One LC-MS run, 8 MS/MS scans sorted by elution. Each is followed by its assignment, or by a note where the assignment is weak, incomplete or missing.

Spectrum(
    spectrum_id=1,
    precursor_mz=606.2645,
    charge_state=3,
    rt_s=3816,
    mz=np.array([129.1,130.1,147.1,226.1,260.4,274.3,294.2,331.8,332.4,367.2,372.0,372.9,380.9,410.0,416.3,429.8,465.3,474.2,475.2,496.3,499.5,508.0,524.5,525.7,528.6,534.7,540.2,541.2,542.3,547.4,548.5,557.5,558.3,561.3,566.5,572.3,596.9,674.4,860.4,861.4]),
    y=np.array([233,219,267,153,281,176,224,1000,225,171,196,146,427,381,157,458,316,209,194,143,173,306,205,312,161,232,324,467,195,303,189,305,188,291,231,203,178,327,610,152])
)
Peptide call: RS[Phospho]T[Phospho]THDVGEISNNVK
ID confidence: about even, 45%
Lower-ranked matches: RS[Phospho]TT[Phospho]HDVGEISNNVK (about even, 40%); RST[Phospho]T[Phospho]HDVGEISNNVK (less likely, 15%)
Too few site-determining ions to place the modification firmly.
Fragment assignments for the first candidate: 129.1 -> a1; 147.1 -> y1; 226.1 -> b2-98; 380.9 -> b6-98^2; 429.8 -> b6^2; 474.2 -> y4; 508.0 -> b8^2; 557.5 -> b14^3; 561.3 -> y5; 572.3 -> b9^2; 674.4 -> y6; 860.4 -> y8; 861.4 -> y8 M+1

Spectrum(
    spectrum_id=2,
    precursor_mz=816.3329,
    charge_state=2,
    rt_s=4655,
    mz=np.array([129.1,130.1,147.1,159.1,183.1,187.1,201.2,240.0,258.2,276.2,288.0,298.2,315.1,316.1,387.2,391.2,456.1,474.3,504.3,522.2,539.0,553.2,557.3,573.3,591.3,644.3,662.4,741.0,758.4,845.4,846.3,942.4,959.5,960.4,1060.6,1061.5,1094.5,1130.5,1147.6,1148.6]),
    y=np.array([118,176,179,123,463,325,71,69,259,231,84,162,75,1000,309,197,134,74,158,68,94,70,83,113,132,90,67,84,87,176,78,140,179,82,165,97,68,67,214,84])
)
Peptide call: [Acetyl]-SADASTNS[Phospho]NASLDEK
ID confidence: more likely than not, 75%
Lower-ranked matches: [Acetyl]-SADAST[Phospho]NSNASLDEK (less likely, 10%); [Acetyl]-SADASTNSNAS[Phospho]LDEK (less likely, 5%); [Acetyl]-SADAS[Phospho]TNSNASLDEK (less likely, 5%)
Too few site-determining ions to place the modification firmly.
Fragment assignments for the first candidate: 129.1 -> y1-18; 130.1 -> b1; 147.1 -> y1; 183.1 -> b2-18; 201.2 -> b2; 258.2 -> y2-18; 276.2 -> y2; 288.0 -> a3; 298.2 -> b3-18; 316.1 -> b3; 387.2 -> b4; 391.2 -> y3; 456.1 -> b5-18; 474.3 -> b5; 504.3 -> y4; 557.3 -> b6-18; 573.3 -> y5-18; 591.3 -> y5; 644.3 -> y6-18; 662.4 -> y6; 758.4 -> b8-98 or y7-18; 845.4 -> y8-98; 846.3 -> y8-98 M+1; 942.4 -> a9; 959.5 -> y9-98; 960.4 -> y9-98 M+1; 1060.6 -> y10-98; 1061.5 -> y10-98 M+1; 1147.6 -> y11-98; 1148.6 -> y11-98 M+1

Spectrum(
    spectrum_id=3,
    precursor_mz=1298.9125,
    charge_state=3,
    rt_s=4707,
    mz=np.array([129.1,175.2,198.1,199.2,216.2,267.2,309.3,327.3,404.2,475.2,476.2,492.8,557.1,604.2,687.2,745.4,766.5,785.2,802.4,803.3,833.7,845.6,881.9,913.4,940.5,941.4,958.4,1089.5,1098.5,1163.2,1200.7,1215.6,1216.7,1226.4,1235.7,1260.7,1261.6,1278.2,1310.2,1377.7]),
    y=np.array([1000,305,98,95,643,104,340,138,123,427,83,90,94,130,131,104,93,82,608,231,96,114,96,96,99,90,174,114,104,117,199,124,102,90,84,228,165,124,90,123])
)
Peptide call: [Acetyl]-SSKPDTGSEISGPQRQEEQEQQIEQSS[Phospho]PTEANDR
ID confidence: about even, 50%
Lower-ranked matches: [Acetyl]-S[Phospho]SKPDTGSEISGPQRQEEQEQQIEQSSPTEANDR (less likely, 10%); [Acetyl]-SS[Phospho]KPDTGSEISGPQRQEEQEQQIEQSSPTEANDR (less likely, 10%); [Acetyl]-SSKPDTGSEISGPQRQEEQEQQIEQS[Phospho]SPTEANDR (less likely, 5%)
Too few site-determining ions to place the modification firmly.
Fragment assignments for the first candidate: 175.2 -> y1; 327.3 -> b3-18; 404.2 -> y3; 475.2 -> y4; 476.2 -> y4 M+1; 802.4 -> y7 or b8; 913.4 -> b9-18; 958.4 -> y9-98; 1215.6 -> y11-98; 1216.7 -> y11-98 M+1

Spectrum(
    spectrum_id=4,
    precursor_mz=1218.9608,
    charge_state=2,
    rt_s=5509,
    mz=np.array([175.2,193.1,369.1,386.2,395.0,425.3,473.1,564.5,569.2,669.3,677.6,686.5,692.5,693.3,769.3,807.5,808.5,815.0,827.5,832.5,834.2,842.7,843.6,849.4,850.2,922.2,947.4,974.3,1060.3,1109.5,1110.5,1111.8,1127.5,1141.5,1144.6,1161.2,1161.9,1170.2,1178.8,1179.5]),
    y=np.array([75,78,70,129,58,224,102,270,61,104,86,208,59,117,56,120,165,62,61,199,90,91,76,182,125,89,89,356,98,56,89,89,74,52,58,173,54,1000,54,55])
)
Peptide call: GYGDFDS[Phospho]EDEDYDYGRSPNR
ID confidence: almost certain, 98%
Elemental formula: C99H134N27O44P
Fragment assignments: 175.2 -> y1; 193.1 -> a2; 369.1 -> y3-17; 386.2 -> y3; 473.1 -> y4; 669.3 -> y6-17; 686.5 -> y6 or y11^2; 808.5 -> y13^2; 832.5 -> y7-17; 842.7 -> y14-98^2; 849.4 -> y7; 850.2 -> y7 M+1; 947.4 -> y8-17; 1109.5 -> y9-18; 1110.5 -> y9-17; 1127.5 -> y9; 1141.5 -> y19-98^2; 1170.2 -> parent-98^2

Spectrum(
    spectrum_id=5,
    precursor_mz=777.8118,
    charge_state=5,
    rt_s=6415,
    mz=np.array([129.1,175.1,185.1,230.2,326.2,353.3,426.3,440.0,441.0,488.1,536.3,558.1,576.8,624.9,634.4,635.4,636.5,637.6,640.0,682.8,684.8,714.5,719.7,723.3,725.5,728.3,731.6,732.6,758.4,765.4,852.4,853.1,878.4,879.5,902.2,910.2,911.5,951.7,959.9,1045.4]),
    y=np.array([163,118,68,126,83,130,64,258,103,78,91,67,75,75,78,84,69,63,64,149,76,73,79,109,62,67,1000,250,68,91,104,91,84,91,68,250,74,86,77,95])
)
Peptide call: TKPLPVEPAS[Phospho]PSISLPTATVDNQPSGQVDSRPLHIR
ID confidence: about even, 55%
Lower-ranked matches: TKPLPVEPASPSIS[Phospho]LPTATVDNQPSGQVDSRPLHIR (less likely, 10%); TKPLPVEPASPS[Phospho]ISLPTATVDNQPSGQVDSRPLHIR (less likely, 10%); TKPLPVEPASPSISLPT[Phospho]ATVDNQPSGQVDSRPLHIR (less likely, 10%)
Too few site-determining ions to place the modification firmly.
Fragment assignments for the first candidate: 175.1 -> y1; 230.2 -> b2; 440.0 -> y7^2; 635.4 -> y5; 682.8 -> y12^2; 765.4 -> b7; 852.4 -> y15^2; 878.4 -> y7; 910.2 -> y16^2; 1045.4 -> y19^2

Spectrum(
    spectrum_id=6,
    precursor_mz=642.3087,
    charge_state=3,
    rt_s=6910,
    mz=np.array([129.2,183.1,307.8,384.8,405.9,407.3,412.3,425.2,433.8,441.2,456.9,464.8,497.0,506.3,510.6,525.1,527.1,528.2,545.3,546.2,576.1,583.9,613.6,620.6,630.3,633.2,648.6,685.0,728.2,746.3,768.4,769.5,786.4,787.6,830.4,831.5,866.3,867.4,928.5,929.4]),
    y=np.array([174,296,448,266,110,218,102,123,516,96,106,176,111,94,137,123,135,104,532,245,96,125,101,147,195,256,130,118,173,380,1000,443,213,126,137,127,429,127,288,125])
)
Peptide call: HT[Phospho]SVAGLVTIPGS[Phospho]PTTAR
ID confidence: about even, 55%
Lower-ranked matches: HTS[Phospho]VAGLVTIPGS[Phospho]PTTAR (about even, 40%)
Too few site-determining ions to place the modification firmly.
Fragment assignments for the first candidate: 307.8 -> y6-98^2; 433.8 -> y8^2; 441.2 -> y9-98^2; 464.8 -> b9-18^2; 545.3 -> y5; 546.2 -> y5 M+1; 576.1 -> b5; 633.2 -> b6; 728.2 -> b7-18; 746.3 -> b7; 768.4 -> y8-98; 769.5 -> y8-98 M+1; 866.3 -> y8; 867.4 -> y8 M+1

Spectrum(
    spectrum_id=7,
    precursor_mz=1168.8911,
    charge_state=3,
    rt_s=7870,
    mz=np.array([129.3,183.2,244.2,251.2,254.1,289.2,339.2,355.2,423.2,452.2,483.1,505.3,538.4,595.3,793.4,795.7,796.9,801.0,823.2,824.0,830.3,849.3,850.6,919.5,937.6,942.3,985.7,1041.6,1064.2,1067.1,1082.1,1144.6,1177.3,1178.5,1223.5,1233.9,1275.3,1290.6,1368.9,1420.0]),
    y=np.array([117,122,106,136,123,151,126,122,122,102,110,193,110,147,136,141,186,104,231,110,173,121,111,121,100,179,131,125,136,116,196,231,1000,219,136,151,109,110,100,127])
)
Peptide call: LHNPVSYS[Phospho]PSNEPIQPSSSLLSQLTQDTDNR
ID confidence: about even, 50%
Lower-ranked matches: LHNPVS[Phospho]YSPSNEPIQPSSSLLSQLTQDTDNR (less likely, 15%); LHNPVSYSPS[Phospho]NEPIQPSSSLLSQLTQDTDNR (less likely, 5%); LHNPVSYSPSNEPIQPSS[Phospho]SLLSQLTQDTDNR (less likely, 5%)
Too few site-determining ions to place the modification firmly.
Fragment assignments for the first candidate: 183.2 -> b3^2; 251.2 -> b2; 289.2 -> y2; 505.3 -> y4; 538.4 -> b9^2; 793.4 -> b7-18; 849.3 -> y7; 1041.6 -> y19-18^2; 1144.6 -> b10-18; 1177.3 -> y10; 1178.5 -> y10 M+1; 1223.5 -> b23-98^2; 1290.6 -> y11

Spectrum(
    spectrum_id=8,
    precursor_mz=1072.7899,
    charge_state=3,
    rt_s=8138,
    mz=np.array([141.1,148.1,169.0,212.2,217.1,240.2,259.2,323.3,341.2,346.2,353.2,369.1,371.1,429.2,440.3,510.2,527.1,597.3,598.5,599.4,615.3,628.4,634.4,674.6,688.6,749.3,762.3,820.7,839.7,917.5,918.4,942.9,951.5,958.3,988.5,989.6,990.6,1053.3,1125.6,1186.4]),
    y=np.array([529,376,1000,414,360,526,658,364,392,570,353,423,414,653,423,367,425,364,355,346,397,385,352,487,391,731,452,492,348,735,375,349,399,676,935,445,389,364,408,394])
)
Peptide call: APPPKEEPAAPTSTATNMFSALM[Oxidation]GES[Phospho]DDEE
ID confidence: about even, 55%
Lower-ranked matches: APPPKEEPAAPTS[Phospho]TATNMFSALM[Oxidation]GESDDEE (less likely, 10%); APPPKEEPAAPTSTATNMFS[Phospho]ALM[Oxidation]GESDDEE (less likely, 5%); APPPKEEPAAPT[Phospho]STATNMFSALM[Oxidation]GESDDEE (less likely, 5%)
Too few site-determining ions to place the modification firmly.
Fragment assignments for the first candidate: 141.1 -> a2; 148.1 -> y1; 169.0 -> b2; 749.3 -> b7; 762.3 -> y7-98; 917.5 -> b9; 918.4 -> b9 M+1; 988.5 -> b10; 989.6 -> b10 M+1

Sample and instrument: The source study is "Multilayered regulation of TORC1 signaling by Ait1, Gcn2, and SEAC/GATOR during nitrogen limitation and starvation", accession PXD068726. Source species: Saccharomyces cerevisiae. The study examines how the TORC1 regulators Ait1, Gcn2 and SEAC/GATOR tune TORC1 signalling in budding yeast as cells shift from glutamine to proline medium and then to complete nitrogen starvation. Phosphoproteomics, with total protein measured from the enrichment flow-through, is compared across mutant strains and nitrogen conditions. The proteins underwent trypsin digestion. The measurements were made on Orbitrap Fusion Lumos. Fragment m/z values are accurate only to about 0.5.